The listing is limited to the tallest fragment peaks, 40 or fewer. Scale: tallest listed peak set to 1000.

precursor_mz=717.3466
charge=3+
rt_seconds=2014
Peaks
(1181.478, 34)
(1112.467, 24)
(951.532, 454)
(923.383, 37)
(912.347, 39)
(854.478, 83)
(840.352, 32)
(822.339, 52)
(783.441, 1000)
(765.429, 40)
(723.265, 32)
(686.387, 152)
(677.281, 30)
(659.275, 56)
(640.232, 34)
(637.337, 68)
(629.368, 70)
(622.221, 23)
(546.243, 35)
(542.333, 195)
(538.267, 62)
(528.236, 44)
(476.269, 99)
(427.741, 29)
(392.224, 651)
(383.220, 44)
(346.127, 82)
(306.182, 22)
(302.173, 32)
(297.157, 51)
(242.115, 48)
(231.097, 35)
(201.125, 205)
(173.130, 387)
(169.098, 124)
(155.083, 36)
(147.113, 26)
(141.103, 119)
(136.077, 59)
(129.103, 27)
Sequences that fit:
#1 TVTEDMYTNGSPAPGSPAQVK | 99%
Molecular formula: C91H144N24O34S
Theoretical neutral mass: 2148.9997 Da
Mass error: +8.5 ppm
Share of listed intensity explained: 96%
Source protein: 55 kDa erythrocyte membrane protein (MPP1, Q00013)
Protein positions: 42-62
Taxon: Homo sapiens
Order not fixed by the main ion series: T1-V2, E4-D5, T8-G10, P17-V20
Ions assigned: 783.441 [y8]; 392.224 [y8 2+]; 951.532 [y10]; 173.130 [a2]; 201.125 [b2]; 542.333 [y5]; 686.387 [y7]; 169.098 [PA internal]; 141.103 [PA-CO internal]; 476.269 [y10 2+]; 854.478 [y9]; 346.127 [TED internal]; 629.368 [y6]; 538.267 [PGSPAQ internal]; 136.077 [Imm-Y]; 659.275 [b6-H2O]; 822.339 [b7-H2O]; 297.157 [PAQ internal]; 242.115 [GSP internal]; 383.220 [y8-H2O 2+]; 528.236 [b5-H2O]; 765.429 [y8-H2O]; 923.383 [b8-H2O]; 155.083 [PG internal]; 546.243 [b5]; 231.097 [TE internal]; 1181.478 [b11-H2O]; 302.173 [b3]; 840.352 [b7]; 677.281 [b6]; 427.741 [y9 2+]; 129.103 [y1-H2O]; 147.113 [y1]; 1112.467 [b10]; 306.182 [y6-H2O 2+]

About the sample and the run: The sample was sourced from Homo sapiens. The method of fragmentation was HCD.